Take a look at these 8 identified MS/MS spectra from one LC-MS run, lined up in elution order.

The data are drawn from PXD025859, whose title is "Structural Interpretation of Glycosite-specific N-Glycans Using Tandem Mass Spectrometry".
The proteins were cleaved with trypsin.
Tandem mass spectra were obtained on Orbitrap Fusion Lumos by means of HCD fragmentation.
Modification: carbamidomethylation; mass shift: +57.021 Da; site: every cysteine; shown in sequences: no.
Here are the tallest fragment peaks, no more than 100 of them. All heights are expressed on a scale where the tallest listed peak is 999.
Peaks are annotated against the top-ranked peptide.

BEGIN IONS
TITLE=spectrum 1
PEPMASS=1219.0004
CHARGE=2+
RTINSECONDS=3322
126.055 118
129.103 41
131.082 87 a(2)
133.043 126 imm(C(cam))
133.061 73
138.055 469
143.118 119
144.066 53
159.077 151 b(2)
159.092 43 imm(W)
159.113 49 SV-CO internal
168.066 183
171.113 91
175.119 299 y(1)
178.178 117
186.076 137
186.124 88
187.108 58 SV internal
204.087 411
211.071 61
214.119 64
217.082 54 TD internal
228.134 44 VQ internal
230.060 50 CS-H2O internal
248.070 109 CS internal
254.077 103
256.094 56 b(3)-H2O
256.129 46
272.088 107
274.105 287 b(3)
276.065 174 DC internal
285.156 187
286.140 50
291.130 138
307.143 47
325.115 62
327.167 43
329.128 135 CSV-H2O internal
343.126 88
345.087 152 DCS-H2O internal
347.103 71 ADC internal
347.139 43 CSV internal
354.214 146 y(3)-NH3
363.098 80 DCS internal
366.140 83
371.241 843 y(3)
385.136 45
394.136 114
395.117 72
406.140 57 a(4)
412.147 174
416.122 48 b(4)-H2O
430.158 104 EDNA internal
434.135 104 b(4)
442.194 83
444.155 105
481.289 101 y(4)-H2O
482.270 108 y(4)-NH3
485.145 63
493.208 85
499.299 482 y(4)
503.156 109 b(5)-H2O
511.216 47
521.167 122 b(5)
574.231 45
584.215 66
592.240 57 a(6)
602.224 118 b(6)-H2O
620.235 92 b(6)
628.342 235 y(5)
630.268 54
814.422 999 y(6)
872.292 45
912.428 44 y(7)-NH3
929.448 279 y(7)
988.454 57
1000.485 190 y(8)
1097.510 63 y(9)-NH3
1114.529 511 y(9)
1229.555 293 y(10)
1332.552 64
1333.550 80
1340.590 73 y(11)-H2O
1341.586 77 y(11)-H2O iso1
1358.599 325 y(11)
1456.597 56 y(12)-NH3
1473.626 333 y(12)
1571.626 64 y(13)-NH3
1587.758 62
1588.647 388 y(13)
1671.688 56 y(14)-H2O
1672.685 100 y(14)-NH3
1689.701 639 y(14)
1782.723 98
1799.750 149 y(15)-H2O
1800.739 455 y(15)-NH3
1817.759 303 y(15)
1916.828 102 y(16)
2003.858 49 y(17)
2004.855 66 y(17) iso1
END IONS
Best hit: SADCSVQTDDEDNADWEQPVR 99%
Chemical formula: C97H145N29O43S
Backbone bonds with an ion: 18 of 20
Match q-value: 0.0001
Measured neutral mass: 2435.986 Da

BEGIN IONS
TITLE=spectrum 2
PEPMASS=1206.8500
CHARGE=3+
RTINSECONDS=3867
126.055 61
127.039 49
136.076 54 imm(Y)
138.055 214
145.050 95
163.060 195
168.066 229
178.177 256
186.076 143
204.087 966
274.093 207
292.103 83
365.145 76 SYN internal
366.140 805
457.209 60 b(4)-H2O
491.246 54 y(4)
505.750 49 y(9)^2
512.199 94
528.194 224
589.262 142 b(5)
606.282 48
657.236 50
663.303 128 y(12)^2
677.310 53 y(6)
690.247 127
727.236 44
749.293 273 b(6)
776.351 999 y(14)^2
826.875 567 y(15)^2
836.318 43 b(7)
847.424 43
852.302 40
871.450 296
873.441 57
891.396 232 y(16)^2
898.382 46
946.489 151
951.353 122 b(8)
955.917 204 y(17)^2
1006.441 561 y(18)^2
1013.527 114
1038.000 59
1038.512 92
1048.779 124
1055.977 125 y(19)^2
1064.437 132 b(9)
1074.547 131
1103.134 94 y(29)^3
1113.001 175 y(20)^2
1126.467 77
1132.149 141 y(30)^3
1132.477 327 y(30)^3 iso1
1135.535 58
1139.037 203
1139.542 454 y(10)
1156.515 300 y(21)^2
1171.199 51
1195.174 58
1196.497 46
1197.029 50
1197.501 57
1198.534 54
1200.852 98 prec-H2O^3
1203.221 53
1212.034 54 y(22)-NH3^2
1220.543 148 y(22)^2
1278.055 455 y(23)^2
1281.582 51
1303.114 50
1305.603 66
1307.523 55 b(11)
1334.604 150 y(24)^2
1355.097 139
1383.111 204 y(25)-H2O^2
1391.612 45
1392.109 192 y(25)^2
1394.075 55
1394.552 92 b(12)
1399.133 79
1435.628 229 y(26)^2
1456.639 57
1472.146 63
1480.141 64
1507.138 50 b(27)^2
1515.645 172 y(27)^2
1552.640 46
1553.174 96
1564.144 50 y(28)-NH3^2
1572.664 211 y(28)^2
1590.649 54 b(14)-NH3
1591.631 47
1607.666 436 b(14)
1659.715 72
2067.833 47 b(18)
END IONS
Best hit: [-17.0265]-QISYNCSDLDQSNVTEETPEGEEHPVADTENK 99%
Chemical formula: C148H224N40O64S
Backbone bonds with an ion: 23 of 31
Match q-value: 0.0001
Measured neutral mass: 3617.528 Da

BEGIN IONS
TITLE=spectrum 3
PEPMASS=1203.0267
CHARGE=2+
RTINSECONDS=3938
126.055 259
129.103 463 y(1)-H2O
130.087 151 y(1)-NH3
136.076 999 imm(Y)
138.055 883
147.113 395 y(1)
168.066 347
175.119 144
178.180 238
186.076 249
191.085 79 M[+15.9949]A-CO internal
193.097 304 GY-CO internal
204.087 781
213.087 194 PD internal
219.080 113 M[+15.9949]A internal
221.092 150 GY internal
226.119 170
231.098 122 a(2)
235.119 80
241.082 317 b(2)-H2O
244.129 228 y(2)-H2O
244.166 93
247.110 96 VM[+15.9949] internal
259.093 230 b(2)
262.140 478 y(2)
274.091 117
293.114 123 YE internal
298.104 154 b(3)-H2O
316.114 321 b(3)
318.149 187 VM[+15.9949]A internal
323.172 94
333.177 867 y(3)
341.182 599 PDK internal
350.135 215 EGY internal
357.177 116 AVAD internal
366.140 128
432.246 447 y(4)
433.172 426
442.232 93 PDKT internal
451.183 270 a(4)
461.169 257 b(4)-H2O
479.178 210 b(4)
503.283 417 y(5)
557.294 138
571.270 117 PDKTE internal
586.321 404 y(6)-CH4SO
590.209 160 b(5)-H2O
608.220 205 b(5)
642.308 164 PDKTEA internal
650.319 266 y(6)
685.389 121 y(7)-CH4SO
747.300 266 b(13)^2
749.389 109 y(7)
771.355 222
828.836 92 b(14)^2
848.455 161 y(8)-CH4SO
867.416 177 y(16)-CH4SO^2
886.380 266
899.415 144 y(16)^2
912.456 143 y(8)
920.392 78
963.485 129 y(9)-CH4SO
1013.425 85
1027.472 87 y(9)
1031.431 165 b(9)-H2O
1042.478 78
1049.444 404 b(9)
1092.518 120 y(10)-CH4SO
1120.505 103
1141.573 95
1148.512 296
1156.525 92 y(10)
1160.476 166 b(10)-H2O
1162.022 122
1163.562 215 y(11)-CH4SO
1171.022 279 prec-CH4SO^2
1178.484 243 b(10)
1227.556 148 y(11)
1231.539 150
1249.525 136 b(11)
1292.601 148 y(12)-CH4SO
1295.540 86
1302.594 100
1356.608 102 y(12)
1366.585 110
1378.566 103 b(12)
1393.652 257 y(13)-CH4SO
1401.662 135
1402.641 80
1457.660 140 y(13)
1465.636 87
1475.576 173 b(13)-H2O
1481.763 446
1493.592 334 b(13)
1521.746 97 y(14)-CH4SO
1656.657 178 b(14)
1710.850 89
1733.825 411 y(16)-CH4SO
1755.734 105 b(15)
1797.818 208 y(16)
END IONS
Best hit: EEGYEPDKTEAEDYVM[+15.9949]AVADK 99%
Chemical formula: C102H153N23O42S
Backbone bonds with an ion: 17 of 20
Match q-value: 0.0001
Measured neutral mass: 2404.039 Da

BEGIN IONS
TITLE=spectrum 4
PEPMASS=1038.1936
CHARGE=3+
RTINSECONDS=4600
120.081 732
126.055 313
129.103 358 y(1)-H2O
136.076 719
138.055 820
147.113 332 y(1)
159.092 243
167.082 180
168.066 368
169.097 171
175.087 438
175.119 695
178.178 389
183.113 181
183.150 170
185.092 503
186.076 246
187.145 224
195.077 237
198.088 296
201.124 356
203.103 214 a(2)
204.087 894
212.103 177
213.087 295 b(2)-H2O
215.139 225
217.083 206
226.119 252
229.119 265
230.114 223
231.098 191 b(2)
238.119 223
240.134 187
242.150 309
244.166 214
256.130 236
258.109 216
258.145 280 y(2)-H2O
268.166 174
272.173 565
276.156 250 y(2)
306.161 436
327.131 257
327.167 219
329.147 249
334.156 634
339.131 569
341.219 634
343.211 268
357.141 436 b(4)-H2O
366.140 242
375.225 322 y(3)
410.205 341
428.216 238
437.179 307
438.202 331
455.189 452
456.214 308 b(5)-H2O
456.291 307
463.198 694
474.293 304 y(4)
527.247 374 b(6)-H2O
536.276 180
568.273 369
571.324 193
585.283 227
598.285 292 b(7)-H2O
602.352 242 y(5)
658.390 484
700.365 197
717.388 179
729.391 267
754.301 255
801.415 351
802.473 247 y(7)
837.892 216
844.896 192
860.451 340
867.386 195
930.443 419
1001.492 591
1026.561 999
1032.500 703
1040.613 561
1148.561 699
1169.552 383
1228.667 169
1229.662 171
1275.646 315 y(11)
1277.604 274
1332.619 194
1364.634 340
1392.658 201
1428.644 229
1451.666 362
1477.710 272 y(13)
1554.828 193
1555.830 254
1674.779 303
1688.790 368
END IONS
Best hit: ETGSVAAVILVHCGQLSDSEEQSLQVVEK 90%
Chemical formula: C131H218N36O49S
Backbone bonds with an ion: 9 of 28
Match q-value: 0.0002
Measured neutral mass: 3111.559 Da

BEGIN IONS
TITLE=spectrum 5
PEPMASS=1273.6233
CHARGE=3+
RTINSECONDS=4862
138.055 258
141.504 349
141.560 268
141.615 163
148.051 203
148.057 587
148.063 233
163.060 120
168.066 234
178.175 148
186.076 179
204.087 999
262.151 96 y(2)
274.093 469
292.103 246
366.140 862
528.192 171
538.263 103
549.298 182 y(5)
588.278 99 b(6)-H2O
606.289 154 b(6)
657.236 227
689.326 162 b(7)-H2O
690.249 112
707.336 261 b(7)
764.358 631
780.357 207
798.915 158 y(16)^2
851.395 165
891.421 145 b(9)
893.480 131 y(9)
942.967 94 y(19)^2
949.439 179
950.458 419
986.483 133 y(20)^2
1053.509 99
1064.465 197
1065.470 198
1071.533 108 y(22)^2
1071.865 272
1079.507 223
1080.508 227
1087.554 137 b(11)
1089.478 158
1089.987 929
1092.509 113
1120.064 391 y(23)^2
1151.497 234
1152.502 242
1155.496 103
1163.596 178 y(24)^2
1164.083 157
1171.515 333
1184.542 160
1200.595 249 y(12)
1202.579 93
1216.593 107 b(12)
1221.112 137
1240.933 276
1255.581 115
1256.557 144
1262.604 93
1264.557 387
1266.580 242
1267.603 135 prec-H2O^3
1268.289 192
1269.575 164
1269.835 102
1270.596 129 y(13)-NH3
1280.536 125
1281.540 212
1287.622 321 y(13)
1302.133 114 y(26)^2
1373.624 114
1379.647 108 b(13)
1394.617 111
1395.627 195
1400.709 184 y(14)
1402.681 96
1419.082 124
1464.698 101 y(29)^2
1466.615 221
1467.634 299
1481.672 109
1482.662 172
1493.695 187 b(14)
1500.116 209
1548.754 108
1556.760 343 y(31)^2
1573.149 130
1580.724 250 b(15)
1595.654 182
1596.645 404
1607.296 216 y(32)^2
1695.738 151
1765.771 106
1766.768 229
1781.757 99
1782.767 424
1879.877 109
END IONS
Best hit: GSVQSFTPSPVEYNSPGLSSNSPVLSGSYSSGISSLSR 90%
Chemical formula: C164H256N44O61
Backbone bonds with an ion: 18 of 37
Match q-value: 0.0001
Measured neutral mass: 3817.848 Da

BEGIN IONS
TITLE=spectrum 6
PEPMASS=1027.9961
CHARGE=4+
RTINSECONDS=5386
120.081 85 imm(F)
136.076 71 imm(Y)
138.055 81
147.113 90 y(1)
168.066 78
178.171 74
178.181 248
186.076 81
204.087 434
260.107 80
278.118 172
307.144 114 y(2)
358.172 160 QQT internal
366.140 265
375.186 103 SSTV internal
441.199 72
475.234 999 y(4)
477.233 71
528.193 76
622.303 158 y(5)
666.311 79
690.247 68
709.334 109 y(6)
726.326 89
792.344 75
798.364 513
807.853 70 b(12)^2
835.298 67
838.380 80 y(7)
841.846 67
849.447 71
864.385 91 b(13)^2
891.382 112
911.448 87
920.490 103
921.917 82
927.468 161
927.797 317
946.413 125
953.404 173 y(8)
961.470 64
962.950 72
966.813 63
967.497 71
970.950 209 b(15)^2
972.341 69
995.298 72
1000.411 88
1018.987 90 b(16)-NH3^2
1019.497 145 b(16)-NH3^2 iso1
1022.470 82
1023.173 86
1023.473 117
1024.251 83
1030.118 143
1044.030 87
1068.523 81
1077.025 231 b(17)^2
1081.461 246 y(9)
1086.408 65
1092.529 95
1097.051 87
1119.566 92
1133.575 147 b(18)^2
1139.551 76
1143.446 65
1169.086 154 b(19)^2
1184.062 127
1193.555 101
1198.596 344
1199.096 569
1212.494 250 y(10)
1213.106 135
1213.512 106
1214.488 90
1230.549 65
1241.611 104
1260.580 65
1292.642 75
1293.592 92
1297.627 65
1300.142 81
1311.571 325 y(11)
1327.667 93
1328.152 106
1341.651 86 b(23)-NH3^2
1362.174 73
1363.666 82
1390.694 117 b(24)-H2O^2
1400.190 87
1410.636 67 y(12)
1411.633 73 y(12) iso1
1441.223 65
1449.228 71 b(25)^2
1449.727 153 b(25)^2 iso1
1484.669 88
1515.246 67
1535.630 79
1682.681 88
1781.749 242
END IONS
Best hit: EWYQQTHEQQQQLNVLVLASSSTVVMQDESFPACK 99%
Chemical formula: C178H274N48O60S2
Backbone bonds with an ion: 17 of 34
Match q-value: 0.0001
Measured neutral mass: 4107.955 Da

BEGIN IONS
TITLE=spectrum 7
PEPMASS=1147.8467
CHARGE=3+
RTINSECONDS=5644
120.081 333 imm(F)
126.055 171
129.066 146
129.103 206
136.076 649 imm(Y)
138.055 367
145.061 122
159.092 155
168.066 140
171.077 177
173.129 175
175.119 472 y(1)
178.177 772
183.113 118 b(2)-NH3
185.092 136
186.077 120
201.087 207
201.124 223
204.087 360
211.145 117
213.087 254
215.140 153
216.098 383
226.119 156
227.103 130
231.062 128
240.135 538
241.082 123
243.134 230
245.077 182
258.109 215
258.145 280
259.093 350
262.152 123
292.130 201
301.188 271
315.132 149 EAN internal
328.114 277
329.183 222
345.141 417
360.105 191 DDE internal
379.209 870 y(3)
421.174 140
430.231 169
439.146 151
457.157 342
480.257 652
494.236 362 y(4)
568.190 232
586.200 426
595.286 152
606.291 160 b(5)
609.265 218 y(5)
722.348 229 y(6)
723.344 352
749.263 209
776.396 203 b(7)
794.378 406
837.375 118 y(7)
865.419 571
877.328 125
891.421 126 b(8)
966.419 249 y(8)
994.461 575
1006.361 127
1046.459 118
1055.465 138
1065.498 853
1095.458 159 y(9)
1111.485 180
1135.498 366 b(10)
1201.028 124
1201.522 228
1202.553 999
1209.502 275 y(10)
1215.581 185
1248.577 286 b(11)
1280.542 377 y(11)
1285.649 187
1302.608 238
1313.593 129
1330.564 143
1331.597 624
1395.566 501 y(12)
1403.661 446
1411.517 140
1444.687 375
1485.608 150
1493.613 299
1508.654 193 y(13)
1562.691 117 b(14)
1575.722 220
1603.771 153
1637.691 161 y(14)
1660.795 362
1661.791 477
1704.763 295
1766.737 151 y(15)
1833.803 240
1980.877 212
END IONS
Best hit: KADYQAVDDEIEANIEEIDANEEDIDDGFR 99%
Chemical formula: C144H217N37O61
Backbone bonds with an ion: 20 of 29
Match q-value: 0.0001
Measured neutral mass: 3440.518 Da
Another precursor seems to contribute: LSGAEPDDEEYQEFEEMLEHAEAAQDFASR, 3+, precursor 1148.49. Ions: 201.124 [b(2)], 258.145 [b(3)], 262.152 [y(2)], 329.183 [b(4)], 480.257 [y(4)], 595.286 [y(5)], 723.344 [y(6)], 794.378 [y(7)], 865.419 [y(8)], 994.461 [y(9)], 1065.498 [y(10)], 1202.553 [y(11)], 1331.597 [y(12)], 1444.687 [y(13)], 1575.722 [y(14)], 1704.763 [y(15)], 1833.803 [y(16)], 1980.877 [y(17)]

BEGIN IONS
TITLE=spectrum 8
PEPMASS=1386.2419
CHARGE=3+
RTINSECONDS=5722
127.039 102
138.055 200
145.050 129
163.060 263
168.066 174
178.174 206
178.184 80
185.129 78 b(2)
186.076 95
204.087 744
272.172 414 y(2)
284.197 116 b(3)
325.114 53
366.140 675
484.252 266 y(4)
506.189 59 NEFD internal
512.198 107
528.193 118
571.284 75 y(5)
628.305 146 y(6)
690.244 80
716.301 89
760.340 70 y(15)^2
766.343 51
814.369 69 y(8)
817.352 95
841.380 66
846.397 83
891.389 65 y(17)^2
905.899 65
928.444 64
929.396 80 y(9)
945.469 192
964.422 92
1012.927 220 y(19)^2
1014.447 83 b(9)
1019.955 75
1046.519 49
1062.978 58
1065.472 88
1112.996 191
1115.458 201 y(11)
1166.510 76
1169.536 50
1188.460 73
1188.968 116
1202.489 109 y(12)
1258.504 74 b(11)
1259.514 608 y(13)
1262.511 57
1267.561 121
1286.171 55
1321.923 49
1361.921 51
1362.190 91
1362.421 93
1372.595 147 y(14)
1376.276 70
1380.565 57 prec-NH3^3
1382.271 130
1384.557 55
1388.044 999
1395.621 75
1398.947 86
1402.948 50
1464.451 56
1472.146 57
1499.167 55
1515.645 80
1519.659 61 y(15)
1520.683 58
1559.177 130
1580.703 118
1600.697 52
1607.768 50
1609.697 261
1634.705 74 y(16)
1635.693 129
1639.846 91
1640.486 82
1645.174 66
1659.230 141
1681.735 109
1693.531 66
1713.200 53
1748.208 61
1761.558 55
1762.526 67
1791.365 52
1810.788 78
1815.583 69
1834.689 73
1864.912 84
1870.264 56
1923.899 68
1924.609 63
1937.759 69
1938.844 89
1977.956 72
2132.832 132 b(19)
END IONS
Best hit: ALVPEMEDEDEEDDSEDAINEFDFLGSGEDGEGSPDPR 90%
Chemical formula: C171H250N42O77S
Backbone bonds with an ion: 18 of 37
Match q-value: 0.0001
Measured neutral mass: 4155.704 Da